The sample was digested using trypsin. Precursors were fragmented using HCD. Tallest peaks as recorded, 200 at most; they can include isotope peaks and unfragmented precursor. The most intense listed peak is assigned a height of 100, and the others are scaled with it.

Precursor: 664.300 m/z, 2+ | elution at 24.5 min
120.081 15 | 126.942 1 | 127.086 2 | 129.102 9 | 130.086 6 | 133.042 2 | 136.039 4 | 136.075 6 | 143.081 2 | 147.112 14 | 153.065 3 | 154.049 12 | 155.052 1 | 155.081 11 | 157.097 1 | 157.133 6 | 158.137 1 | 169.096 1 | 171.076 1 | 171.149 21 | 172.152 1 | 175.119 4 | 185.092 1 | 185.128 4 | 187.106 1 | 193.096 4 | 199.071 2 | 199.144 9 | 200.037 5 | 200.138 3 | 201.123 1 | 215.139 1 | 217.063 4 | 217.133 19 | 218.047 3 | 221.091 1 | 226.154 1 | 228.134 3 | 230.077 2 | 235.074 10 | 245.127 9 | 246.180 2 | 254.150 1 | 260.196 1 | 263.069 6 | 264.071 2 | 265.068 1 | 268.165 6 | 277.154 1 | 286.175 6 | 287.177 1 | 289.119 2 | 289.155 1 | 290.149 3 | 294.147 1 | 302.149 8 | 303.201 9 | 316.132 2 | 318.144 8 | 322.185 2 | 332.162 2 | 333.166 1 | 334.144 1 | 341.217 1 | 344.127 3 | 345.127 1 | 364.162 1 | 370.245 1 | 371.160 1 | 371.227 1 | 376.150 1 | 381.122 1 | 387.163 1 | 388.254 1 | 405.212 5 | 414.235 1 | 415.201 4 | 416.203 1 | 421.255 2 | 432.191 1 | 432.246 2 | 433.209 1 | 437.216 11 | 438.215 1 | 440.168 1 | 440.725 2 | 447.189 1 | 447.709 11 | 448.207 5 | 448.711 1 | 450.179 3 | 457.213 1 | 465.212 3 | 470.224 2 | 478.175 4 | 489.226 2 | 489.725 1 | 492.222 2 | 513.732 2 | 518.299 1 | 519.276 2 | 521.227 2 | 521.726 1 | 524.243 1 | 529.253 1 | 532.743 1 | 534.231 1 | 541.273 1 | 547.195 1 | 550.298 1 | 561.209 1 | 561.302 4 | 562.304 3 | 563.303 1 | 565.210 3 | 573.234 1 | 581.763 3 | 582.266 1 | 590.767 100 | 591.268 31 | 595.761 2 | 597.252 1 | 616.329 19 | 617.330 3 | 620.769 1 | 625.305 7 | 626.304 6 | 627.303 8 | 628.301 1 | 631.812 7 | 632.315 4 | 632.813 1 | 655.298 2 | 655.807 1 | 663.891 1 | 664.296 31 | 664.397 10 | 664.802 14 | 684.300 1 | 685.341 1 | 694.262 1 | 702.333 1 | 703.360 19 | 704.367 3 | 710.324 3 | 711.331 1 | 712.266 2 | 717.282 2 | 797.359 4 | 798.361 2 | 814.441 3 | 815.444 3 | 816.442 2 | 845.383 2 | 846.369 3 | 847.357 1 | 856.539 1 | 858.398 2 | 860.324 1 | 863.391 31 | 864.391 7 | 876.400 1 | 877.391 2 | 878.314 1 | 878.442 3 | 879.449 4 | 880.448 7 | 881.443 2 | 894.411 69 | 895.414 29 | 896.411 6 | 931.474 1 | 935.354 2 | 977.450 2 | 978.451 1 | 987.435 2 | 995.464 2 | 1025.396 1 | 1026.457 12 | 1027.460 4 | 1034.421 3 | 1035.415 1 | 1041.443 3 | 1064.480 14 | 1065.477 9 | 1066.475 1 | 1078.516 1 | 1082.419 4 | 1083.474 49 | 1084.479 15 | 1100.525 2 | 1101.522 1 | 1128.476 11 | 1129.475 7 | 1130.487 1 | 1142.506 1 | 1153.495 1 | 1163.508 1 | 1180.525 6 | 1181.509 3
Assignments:
147.112: y1+ +K
246.180: y2+ +V
303.201: y3+ +G
432.246: y4+ +E
519.276: y5+ +S
616.329: y6+ +P
703.360: y7+ +S
863.391: y8+ +C(cam)
1026.457: y9+ +Y
513.732: y9++
1083.474: y10+ +G
1180.525: y11+ +P
590.767: y11++
245.127: b2+ +FP
302.149: b3+ +G
465.212: b4+ +Y
1025.396: b9+
1082.419: b10+ +G
129.102: y1-H2O+
130.086: y1-NH3+
286.175: y3-NH3+
414.235: y4-H2O+
845.383: y8-H2O+
846.369: y8-NH3+
1163.508: y11-NH3+
581.763: y11-H2O++
694.262: b6-H2O+
217.133: a2+
437.216: a4+
655.298: precursor-H2O++
664.296: precursor++
127.086: internal-PG-CO
155.081: internal-PG
157.097: internal-GV
185.092: internal-SP
193.096: internal-GY-CO
221.091: internal-GY
318.144: internal-PGY
381.122: internal-GYC(cam)
470.224: internal-PSEGV
478.175: internal-PGYC(cam)
565.210: internal-PGYC(cam)S
120.081: immonium F
133.042: immonium C(cam)
136.075: immonium Y
287.177: y3-NH3+ M+1
438.215: a4+ M+1
582.266: y11-H2O++ M+1
591.268: y11++ M+1
617.330: y6+ M+1
664.802: precursor++ M+1
704.367: y7+ M+1
864.391: y8+ M+1
1027.460: y9+ M+1
1084.479: y10+ M+1
Putative peptide: FPGYC(cam)SPSEGVK
Confidence: confident
Theoretical neutral mass: 1326.5914 Da
Matched intensity: 53%
Bonds covered: 11 of 11
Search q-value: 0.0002
Precursor neutral mass: 1326.585 Da
Another precursor seems to contribute: AIM(ox)DPGVPAYM(ox)K, charge 2, m/z 662.82; its peaks: b2+ 185.128, y2+ 294.147, b3+ 332.162, b4+ 447.189, y3+ 457.213, y8+ 878.442